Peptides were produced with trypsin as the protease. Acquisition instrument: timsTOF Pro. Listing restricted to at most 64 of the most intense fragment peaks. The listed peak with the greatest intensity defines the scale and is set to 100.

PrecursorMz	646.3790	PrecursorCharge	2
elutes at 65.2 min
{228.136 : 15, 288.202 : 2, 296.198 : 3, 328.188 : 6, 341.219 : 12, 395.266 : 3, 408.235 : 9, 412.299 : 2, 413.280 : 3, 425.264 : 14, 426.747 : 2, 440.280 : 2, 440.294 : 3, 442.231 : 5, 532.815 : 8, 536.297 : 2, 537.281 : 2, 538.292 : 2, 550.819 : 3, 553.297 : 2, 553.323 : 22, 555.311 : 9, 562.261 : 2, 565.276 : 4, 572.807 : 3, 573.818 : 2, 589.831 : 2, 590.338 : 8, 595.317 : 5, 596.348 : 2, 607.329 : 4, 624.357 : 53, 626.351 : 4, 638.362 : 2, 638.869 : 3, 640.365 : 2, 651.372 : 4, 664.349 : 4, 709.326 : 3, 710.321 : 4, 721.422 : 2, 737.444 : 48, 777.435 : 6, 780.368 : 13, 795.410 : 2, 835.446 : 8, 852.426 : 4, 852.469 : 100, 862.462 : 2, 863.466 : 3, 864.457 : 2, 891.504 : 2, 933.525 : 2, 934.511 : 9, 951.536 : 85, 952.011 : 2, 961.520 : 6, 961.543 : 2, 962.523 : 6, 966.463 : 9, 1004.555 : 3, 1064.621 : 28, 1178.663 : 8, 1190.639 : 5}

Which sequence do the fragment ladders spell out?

Given a precursor m/z of 646.3790 and a charge of 2+, the neutral mass equals 1290.743 Da.

The y series goes from the C-terminus, and its starting value is water plus a proton (19.018):
y2 288.202: +269.184 = a gap consistent with L/I + R
y3 425.264: +137.062 = H
y4 553.323: +128.059 = Q
y5 624.357: +71.034 = A
y6 737.444: +113.087 = L/I
y7 852.469: +115.025 = D
y8 951.536: +99.067 = V
y9 1064.621: +113.085 = L/I
y10 1178.663: +114.042 = N
What remains between the final y ion and the whole peptide (MH+)? 113.09 = L/I

b series, N-terminal residue first, counted from a proton (1.007):
b2 228.136: +227.129 = a gap consistent with A + R, or L/I + N, or Q + V
b3 341.219: +113.083 = L/I
b4 440.280: +99.061 = V
b5 555.311: +115.031 = D
b 1004.555: +449.244 = a gap, not read here
From the end of the b ladder to the whole peptide (MH+, less water): 269.19 = a gap consistent with L/I + R

Together the steps give LNLVDLAQH[gap 269.184], with each open stretch written as its mass. Each L may be isoleucine.

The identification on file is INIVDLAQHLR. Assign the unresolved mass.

LR accounts for the 269.184 gap (calc. 269.185).
Peptide mass: 1290.741 Da (calculated).

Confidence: confident, 99%
Marked peaks: {"y2": 288.202, "y3": 425.264, "y4": 553.323, "y5": 624.357, "y6": 737.444, "y7": 852.469, "y8": 951.536, "y9": 1064.621, "y9^2": 532.815, "y10": 1178.663, "y10^2": 589.831, "b2": 228.136, "b3": 341.219, "b4": 440.280, "b5": 555.311, "b9": 1004.555, "y3-17": 408.235, "y4-17": 536.297, "y5-17": 607.329, "y7-17": 835.446, "y8-18": 933.525, "y8-17": 934.511, "b5-17": 538.292, "b6-17": 651.372, "b7-18": 721.422, "b10-17^2": 550.819, "int IVD": 328.188, "int NIVD": 442.231}